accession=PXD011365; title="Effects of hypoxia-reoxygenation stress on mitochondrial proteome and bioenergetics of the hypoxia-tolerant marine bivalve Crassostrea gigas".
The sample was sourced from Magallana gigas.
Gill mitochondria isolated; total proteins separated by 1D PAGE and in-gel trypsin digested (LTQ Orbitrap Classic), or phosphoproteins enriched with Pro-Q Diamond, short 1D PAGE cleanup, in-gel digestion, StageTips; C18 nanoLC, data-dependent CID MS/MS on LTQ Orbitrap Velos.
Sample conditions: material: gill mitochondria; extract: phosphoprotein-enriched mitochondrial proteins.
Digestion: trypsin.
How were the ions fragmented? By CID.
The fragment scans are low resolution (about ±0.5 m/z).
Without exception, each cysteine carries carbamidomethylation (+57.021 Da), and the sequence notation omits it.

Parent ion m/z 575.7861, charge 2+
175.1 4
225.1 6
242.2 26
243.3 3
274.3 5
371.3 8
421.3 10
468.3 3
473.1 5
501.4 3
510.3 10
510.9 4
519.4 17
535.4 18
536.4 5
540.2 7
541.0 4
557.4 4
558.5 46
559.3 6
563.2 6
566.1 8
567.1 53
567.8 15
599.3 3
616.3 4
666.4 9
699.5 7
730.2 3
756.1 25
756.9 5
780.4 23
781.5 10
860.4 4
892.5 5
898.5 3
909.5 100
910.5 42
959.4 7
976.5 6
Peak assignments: 175.1 [y1]; 225.1 [b2-NH3]; 242.2 [b2]; 274.3 [y2]; 371.3 [b3]; 421.3 [y3]; 468.3 [b4-NH3]; 510.3 [y8-H2O++]; 519.4 [y8++]; 535.4 [y4]; 536.4 [y4 isotope]; 567.1 [precursor-H2O++]; 567.8 [precursor-NH3++]; 599.3 [b5-NH3]; 616.3 [b5]; 666.4 [y5]; 730.2 [b6]; 780.4 [y6]; 781.5 [y6 isotope]; 860.4 [b7-NH3]; 892.5 [y7-NH3]; 909.5 [y7]; 910.5 [y7 isotope]; 959.4 [b8-NH3]; 976.5 [b8]
Interpretation: LQENMNFVR
Probability correct: 0.99
Modified residues: none | Formula: C49H79N15O15S | Calculated monoisotopic mass: 1149.5601 Da | Share of listed intensity explained: 75% | Cleavages seen: 8 of 8 | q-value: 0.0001 | Precursor neutral mass: 1149.558 Da